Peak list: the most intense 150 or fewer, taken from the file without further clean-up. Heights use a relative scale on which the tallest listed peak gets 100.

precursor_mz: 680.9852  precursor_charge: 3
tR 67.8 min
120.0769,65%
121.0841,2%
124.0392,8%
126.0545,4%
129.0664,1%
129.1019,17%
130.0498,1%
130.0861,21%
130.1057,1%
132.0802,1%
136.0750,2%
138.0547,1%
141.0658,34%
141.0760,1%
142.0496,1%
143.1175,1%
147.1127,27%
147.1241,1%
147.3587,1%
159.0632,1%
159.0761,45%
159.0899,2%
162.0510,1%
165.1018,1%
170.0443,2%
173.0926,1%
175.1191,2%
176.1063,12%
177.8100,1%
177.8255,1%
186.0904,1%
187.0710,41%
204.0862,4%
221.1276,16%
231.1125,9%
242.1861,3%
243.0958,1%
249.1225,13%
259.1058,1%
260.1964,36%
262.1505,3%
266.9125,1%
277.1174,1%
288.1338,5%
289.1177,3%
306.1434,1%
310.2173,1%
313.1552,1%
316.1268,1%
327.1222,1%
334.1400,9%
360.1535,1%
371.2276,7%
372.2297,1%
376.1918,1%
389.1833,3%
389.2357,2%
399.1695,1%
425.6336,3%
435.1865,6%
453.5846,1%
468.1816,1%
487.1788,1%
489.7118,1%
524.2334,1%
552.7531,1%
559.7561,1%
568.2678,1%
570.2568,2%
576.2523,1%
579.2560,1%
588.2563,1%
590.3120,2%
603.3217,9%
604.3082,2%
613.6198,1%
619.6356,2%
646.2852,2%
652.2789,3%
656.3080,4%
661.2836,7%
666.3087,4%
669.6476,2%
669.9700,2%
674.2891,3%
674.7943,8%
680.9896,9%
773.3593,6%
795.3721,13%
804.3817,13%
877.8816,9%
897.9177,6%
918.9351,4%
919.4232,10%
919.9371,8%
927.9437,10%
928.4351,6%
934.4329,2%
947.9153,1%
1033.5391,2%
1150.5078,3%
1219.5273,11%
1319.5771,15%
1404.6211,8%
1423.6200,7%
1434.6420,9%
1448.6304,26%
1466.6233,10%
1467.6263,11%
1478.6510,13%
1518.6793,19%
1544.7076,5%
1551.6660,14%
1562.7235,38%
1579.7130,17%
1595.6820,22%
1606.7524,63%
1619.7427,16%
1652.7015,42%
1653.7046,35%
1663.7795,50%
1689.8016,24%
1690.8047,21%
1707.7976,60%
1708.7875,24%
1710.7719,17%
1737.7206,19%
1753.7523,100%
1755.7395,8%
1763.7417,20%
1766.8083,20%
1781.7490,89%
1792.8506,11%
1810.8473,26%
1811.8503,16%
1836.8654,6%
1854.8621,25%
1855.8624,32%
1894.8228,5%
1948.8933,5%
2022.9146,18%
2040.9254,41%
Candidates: unassigned

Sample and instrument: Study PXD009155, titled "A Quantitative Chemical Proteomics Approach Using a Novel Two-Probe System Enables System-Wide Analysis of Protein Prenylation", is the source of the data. Species listed for the study: Homo sapiens and Mus musculus. The protease used was trypsin. The mass spectrometer was Q Exactive.